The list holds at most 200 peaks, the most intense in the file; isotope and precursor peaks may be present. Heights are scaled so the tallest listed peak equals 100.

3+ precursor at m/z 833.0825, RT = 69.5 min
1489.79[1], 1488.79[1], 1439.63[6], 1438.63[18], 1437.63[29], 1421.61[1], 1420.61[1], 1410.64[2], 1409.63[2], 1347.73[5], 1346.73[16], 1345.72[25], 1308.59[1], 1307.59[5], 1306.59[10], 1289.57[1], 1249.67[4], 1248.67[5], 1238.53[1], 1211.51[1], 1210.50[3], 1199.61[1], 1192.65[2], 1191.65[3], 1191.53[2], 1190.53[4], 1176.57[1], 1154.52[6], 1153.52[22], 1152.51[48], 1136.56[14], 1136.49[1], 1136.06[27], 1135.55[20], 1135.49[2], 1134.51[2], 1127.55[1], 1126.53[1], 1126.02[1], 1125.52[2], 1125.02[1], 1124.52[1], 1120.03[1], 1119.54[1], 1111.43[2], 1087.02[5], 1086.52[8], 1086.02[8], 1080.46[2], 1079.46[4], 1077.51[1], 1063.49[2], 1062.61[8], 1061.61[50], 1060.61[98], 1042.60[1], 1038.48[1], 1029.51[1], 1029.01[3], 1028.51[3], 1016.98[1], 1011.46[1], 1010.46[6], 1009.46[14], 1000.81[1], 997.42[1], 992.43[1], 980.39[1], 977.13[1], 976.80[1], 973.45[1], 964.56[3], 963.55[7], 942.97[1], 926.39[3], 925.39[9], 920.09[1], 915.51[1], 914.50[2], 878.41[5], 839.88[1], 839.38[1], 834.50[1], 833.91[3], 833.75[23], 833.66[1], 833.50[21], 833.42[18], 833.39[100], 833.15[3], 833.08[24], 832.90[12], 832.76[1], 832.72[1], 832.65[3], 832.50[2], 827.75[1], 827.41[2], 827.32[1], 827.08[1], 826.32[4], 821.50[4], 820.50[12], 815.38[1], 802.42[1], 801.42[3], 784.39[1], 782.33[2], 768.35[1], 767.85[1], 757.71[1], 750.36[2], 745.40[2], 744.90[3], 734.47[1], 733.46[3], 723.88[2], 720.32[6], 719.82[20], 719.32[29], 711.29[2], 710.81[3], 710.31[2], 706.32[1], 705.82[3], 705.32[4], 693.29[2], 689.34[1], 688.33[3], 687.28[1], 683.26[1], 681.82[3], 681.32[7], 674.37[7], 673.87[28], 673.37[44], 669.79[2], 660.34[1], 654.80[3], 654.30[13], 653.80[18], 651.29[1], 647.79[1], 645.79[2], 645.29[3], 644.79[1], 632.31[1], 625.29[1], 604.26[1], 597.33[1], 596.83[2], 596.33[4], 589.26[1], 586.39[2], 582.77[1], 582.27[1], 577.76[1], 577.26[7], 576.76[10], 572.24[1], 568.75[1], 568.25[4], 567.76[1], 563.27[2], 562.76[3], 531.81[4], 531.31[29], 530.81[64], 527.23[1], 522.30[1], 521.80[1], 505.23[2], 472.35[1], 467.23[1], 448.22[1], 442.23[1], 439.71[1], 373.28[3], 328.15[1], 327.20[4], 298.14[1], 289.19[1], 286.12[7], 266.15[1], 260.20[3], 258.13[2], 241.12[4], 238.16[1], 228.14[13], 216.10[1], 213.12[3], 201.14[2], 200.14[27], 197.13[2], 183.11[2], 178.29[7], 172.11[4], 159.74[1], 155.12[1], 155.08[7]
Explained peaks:
| m/z | ion |
|---|---|
| 260.20 | y2 +LK |
| 373.28 | y3 +L |
| 472.35 | y4 +V |
| 586.39 | y5 +N |
| 733.46 | y6 +F |
| 820.50 | y7 +S |
| 963.55 | y8 +E[Methyl] |
| 1060.61 | y9 +P |
| 530.81 | y9^2 |
| 1191.65 | y10 +M |
| 596.33 | y10^2 |
| 1248.67 | y11 +G |
| 1345.72 | y12 +P |
| 673.37 | y12^2 |
| 1488.79 | y13 +E[Methyl] |
| 744.90 | y13^2 |
| 942.97 | y16^2 +HQM |
| 1028.51 | y18^2 +GN |
| 1086.02 | y19^2 +D |
| 1135.55 | y20^2 +V |
| 228.14 | b2 +NI |
| 327.20 | b3 +V |
| 442.23 | b4 +D |
| 750.36 | b7 +GNH |
| 878.41 | b8 +Q |
| 439.71 | b8^2 |
| 1009.46 | b9 +M |
| 505.23 | b9^2 |
| 1152.51 | b10 +E[Methyl] |
| 576.76 | b10^2 |
| 625.29 | b11^2 +P |
| 1306.59 | b12 +G |
| 653.80 | b12^2 |
| 1437.63 | b13 +M |
| 719.32 | b13^2 |
| 767.85 | b14^2 +P |
| 839.38 | b15^2 +E[Methyl] |
| 1042.60 | y9-H2O |
| 521.80 | y9-H2O^2 |
| 801.42 | y14-H2O^2 |
| 1077.51 | y19-NH3^2 |
| 992.43 | b9-NH3 |
| 1134.51 | b10-H2O |
| 1135.49 | b10-NH3 |
| 567.76 | b10-H2O^2 |
| 568.25 | b10-NH3^2 |
| 1289.57 | b12-NH3 |
| 644.79 | b12-H2O^2 |
| 645.29 | b12-NH3^2 |
| 1420.61 | b13-NH3 |
| 710.31 | b13-H2O^2 |
| 710.81 | b13-NH3^2 |
| 200.14 | a2 |
| 1124.52 | a10 |
| 1409.63 | a13 |
| 827.08 | p-H2O^3 |
| 833.08 | p^3 |
| 155.08 | int PG |
| 213.12 | int E[Methyl]P-CO |
| 241.12 | int E[Methyl]P |
| 286.12 | int PGM |
| 298.14 | int E[Methyl]PG |
| 328.15 | int PE[Methyl]S |
| 448.22 | int SFNV |
| 589.26 | int PE[Methyl]SFN |
| 688.33 | int PE[Methyl]SFNV |
| 201.14 | a2 isotope |
| 522.30 | y9-H2O^2 isotope |
| 531.31 | y9^2 isotope |
| 531.81 | y9^2 2nd isotope |
| 568.75 | b10-NH3^2 isotope |
| 577.26 | b10^2 isotope |
| 577.76 | b10^2 2nd isotope |
| 596.83 | y10^2 isotope |
| 597.33 | y10^2 2nd isotope |
| 645.79 | b12-NH3^2 isotope |
| 654.30 | b12^2 isotope |
| 654.80 | b12^2 2nd isotope |
| 673.87 | y12^2 isotope |
| 674.37 | y12^2 2nd isotope |
| 689.34 | int PE[Methyl]SFNV isotope |
| 719.82 | b13^2 isotope |
| 720.32 | b13^2 2nd isotope |
| 734.47 | y6 isotope |
| 745.40 | y13^2 isotope |
| 768.35 | b14^2 isotope |
| 821.50 | y7 isotope |
| 827.41 | p-H2O^3 isotope |
| 827.75 | p-H2O^3 2nd isotope |
| 833.42 | p^3 isotope |
| 833.75 | p^3 2nd isotope |
| 839.88 | b15^2 isotope |
| 964.56 | y8 isotope |
| 1010.46 | b9 isotope |
| 1011.46 | b9 2nd isotope |
| 1029.01 | y18^2 isotope |
| 1029.51 | y18^2 2nd isotope |
| 1061.61 | y9 isotope |
| 1062.61 | y9 2nd isotope |
| 1086.52 | y19^2 isotope |
| 1087.02 | y19^2 2nd isotope |
| 1125.52 | a10 isotope |
| 1126.53 | a10 2nd isotope |
| 1136.06 | y20^2 isotope |
| 1136.49 | b10-NH3 isotope |
| 1136.56 | y20^2 2nd isotope |
| 1153.52 | b10 isotope |
| 1154.52 | b10 2nd isotope |
| 1192.65 | y10 isotope |
| 1249.67 | y11 isotope |
| 1307.59 | b12 isotope |
| 1308.59 | b12 2nd isotope |
| 1346.73 | y12 isotope |
| 1347.73 | y12 2nd isotope |
| 1410.64 | a13 isotope |
| 1421.61 | b13-NH3 isotope |
| 1438.63 | b13 isotope |
| 1439.63 | b13 2nd isotope |
| 1489.79 | y13 isotope |
Hits: {"NIVDGNHQME[Methyl]PGMPE[Methyl]SFNVLLK": "fairly high"}
Calculated mass: 2496.2141 Da | Error: +4.6 ppm | Backbone bonds with an ion: 18 of 21 | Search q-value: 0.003 | Source protein: DNA-directed RNA polymerase subunit beta (rpoB, P0A8V4) | Protein positions: 1307-1328 | Protein's organism: Escherichia coli | Precursor neutral mass: 2496.226 Da

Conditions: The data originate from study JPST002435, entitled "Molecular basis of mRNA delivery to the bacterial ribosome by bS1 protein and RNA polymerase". Organism of origin: Escherichia coli. Experimental condition: fraction: peptide SEC fraction 7. The digest was prepared with trypsin. Fragment spectra were generated by HCD and measured on Orbitrap Fusion Lumos.